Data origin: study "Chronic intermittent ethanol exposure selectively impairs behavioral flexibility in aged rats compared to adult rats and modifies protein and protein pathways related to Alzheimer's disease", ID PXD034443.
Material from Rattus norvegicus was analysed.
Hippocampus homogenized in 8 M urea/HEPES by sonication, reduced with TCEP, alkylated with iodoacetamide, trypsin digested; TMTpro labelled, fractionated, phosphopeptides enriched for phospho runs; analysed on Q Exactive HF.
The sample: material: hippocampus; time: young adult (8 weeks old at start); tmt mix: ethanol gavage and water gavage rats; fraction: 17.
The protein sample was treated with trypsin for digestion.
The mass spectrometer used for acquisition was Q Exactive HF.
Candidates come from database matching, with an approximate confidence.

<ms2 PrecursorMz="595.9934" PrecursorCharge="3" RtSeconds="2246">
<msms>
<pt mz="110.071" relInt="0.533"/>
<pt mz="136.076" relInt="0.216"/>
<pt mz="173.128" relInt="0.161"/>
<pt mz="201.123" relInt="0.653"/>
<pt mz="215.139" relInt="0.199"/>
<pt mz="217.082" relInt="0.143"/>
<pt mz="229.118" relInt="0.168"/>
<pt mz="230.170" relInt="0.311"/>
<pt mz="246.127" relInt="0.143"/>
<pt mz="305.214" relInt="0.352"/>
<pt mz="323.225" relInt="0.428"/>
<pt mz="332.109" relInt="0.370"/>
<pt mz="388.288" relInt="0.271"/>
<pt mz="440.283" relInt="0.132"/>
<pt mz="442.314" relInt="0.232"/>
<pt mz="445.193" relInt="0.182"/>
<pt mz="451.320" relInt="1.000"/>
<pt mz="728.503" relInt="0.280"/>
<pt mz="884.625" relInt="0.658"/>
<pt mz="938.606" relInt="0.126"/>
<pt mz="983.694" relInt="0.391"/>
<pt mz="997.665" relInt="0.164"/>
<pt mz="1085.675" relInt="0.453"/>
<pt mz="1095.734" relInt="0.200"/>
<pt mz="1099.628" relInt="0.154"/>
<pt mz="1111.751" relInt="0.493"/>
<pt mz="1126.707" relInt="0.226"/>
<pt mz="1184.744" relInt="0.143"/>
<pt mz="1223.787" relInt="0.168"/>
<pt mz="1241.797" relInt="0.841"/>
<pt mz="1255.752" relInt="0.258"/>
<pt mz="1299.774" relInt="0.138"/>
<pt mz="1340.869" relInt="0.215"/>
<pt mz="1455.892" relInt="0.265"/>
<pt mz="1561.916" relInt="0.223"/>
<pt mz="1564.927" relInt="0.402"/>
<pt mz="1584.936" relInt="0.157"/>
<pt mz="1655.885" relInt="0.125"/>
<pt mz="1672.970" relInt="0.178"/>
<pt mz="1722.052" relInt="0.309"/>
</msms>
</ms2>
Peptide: DLGNMEENK(+304.21)K(+304.21)
Estimated probability: 99%
Alternative assignments: none in contention
Mods: a TMTpro tag on K9 and a TMTpro tag on K10 | Molecular formula: C63[13C]14H130N16[15N]4O25S | Precursor error: -0.2 ppm | Matched intensity: 25% | Protein's organism: Rattus norvegicus
Fragment ions: 451.32 y1, 442.31 y2²⁺, 997.67 y3, 1126.71 y4, 1255.75 y5, 229.12 b2, 201.12 a2, 305.21 tag ion